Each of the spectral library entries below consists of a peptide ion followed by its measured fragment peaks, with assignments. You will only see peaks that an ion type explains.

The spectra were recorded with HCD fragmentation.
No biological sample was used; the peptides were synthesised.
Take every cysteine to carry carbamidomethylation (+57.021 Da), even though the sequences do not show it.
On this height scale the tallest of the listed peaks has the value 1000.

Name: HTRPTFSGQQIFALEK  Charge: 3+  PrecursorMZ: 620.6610
101.070 (int. 212) [imm. Q]
102.055 (int. 42) [imm. E]
110.071 (int. 760) [imm. H]
120.080 (int. 477) [imm. F]
129.101 (int. 389) [y1-H2O+]
130.086 (int. 318) [y1-NH3+]
147.112 (int. 472) [y1+]
185.128 (int. 115) [AL internal]
215.138 (int. 112) [LE-CO internal]
219.112 (int. 143) [FA internal]
239.113 (int. 165) [b2+]
243.133 (int. 95) [LE internal]
258.143 (int. 485) [y2-H2O+]
273.119 (int. 86) [SGQ internal]
276.155 (int. 292) [y2+]
332.196 (int. 140) [IFA internal]
389.236 (int. 176) [y3+]
405.207 (int. 88) [b7-H2O++]
414.212 (int. 104) [b7++]
415.745 (int. 87) [y7-H2O++]
442.724 (int. 105) [b8++]
460.271 (int. 136) [y4+]
497.749 (int. 186) [b9-H2O++]
506.752 (int. 234) [b9++]
561.776 (int. 343) [b10-H2O++]
562.265 (int. 173) [b10-NH3++]
570.779 (int. 1000) [b10++]
593.315 (int. 80) [b5+]
607.344 (int. 254) [y5+]
618.817 (int. 168) [b11-NH3++]
627.321 (int. 357) [b11++]
700.858 (int. 99) [b12++]
720.420 (int. 132) [y6+]
861.953 (int. 137) [y15++]
884.439 (int. 282) [b8+]
984.498 (int. 119) [a9+]
1012.502 (int. 223) [b9+]
Confidence: almost certain, 99%